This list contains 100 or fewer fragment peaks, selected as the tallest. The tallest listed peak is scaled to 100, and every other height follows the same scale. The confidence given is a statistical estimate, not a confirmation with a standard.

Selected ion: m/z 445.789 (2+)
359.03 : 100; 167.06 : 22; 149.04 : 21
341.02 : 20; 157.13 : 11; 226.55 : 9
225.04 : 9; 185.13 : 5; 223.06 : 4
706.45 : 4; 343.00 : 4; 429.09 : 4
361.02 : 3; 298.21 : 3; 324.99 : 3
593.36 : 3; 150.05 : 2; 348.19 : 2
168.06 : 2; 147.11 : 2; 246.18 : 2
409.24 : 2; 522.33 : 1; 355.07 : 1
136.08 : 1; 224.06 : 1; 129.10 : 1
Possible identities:
1) ALLALYVK | 0.90
Formula: C44H75N9O10
Bonds covered: 6 of 7
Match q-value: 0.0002
Precursor neutral mass: 889.563 Da
Residues whose order the peaks leave open: A1-L2
Peak annotations:
129.10	y1-H2O
136.08	imm. Y
147.11	y1
157.13	a2
185.13	b2
246.18	y2
298.21	b3
409.24	y3
522.33	y4
593.36	y5
706.45	y6

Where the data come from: Origin (species): Fomitopsis pinicola. Enzyme: trypsin. The mass spectrometer was Orbitrap Exploris 480.